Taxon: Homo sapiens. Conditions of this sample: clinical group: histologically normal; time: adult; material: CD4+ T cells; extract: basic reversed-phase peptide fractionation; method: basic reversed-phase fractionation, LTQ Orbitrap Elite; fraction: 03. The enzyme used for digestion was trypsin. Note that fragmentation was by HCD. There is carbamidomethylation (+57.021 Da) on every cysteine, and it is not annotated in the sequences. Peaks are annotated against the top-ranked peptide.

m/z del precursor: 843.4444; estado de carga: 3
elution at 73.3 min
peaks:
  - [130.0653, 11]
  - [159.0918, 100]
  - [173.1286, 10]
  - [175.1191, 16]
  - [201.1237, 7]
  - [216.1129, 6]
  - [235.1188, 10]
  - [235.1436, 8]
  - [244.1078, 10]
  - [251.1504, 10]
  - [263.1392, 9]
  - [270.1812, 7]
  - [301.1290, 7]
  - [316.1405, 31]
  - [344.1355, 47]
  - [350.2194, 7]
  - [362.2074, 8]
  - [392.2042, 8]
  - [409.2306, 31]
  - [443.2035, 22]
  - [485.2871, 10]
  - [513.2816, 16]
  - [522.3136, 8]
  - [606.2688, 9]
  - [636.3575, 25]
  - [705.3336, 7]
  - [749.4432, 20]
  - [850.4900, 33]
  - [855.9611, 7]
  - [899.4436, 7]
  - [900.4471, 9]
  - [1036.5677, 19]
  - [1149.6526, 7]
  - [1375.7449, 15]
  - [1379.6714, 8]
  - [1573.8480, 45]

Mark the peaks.
175.1191 → y1
409.2306 → y3
522.3136 → y4
636.3575 → y5
749.4432 → y6
850.4900 → y7
1036.5677 → y8
1149.6526 → y9
1375.7449 → y11
1573.8480 → y13
855.9611 → y14^2
344.1355 → b3
443.2035 → b4
606.2688 → b5
705.3336 → b6
1379.6714 → b12
392.2042 → y3-NH3
316.1405 → a3
216.1129 → int(GW-CO)
235.1188 → int(HP)
235.1436 → int(VY-CO)
244.1078 → int(GW)
251.1504 → int(LH)
263.1392 → int(VY)
350.2194 → int(VLH)
362.2074 → int(VYV)
513.2816 → int(YVLH)
159.0918 → immonium W

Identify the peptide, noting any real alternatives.
- [Carbamyl]-GGWVYVLHPTPELWTLNLPHR - 99%

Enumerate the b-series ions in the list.
b3, b4, b5, b6 and b12.

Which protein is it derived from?
tRNA (adenine(58)-N(1))-methyltransferase catalytic subunit TRMT61A (TRMT61A, Q96FX7), residues 63 to 83.